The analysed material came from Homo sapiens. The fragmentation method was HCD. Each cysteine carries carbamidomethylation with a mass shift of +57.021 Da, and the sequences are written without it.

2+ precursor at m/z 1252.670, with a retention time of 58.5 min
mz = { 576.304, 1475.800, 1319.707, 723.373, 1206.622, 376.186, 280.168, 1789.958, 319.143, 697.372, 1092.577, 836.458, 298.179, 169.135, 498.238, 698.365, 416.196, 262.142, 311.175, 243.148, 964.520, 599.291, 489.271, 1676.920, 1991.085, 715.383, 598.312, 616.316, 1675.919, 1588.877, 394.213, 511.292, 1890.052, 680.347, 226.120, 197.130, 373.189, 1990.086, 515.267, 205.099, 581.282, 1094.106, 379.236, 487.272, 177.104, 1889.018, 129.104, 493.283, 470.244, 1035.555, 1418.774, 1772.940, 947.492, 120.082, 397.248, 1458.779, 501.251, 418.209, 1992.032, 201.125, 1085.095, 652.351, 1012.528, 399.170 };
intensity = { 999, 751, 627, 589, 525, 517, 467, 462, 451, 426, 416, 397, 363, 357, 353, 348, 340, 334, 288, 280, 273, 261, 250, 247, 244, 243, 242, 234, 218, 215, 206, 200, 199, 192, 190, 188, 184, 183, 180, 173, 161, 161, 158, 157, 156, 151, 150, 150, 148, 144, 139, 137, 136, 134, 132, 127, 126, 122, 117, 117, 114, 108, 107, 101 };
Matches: {"GFNPVTVNSLGVLNGAQLFSLNKD": "99%"}
Modifications: none | Calculated monoisotopic mass: 2503.3071 Da | Share of listed intensity explained: 82% | Bonds covered: 21 of 23 | Protein: Epidermal growth factor receptor kinase substrate 8 (EPS8, Q12929) | Species: Homo sapiens | Order taken from the database: G1-F2, K23-D24
Explained peaks:
262.142,y2
376.186,y3
489.271,y4
576.304,y5
723.373,y6
836.458,y7
964.520,y8
1035.555,y9
1092.577,y10
1206.622,y11
1319.707,y12
1418.774,y13
1475.800,y14
1588.877,y15
1675.919,y16
1789.958,y17
1889.018,y18
1990.086,y19
205.099,b2
319.143,b3
416.196,b4
515.267,b5
616.316,b6
715.383,b7
947.492,y8-NH3
1458.779,y14-NH3
1772.940,y17-NH3
1085.095,y21-NH3++
399.170,b4-NH3
498.238,b5-NH3
599.291,b6-NH3
697.372,b7-H2O
1012.528,b10-NH3
177.104,a2
487.272,a5
169.135,PV-CO internal
197.130,PV internal
201.125,VT internal
243.148,NK internal
280.168,PVT-H2O internal
298.179,PVT internal
311.175,NPV internal
397.248,PVTV internal
511.292,PVTVN internal
120.082,F immonium
1676.920,y16 iso1
1991.085,y19 iso1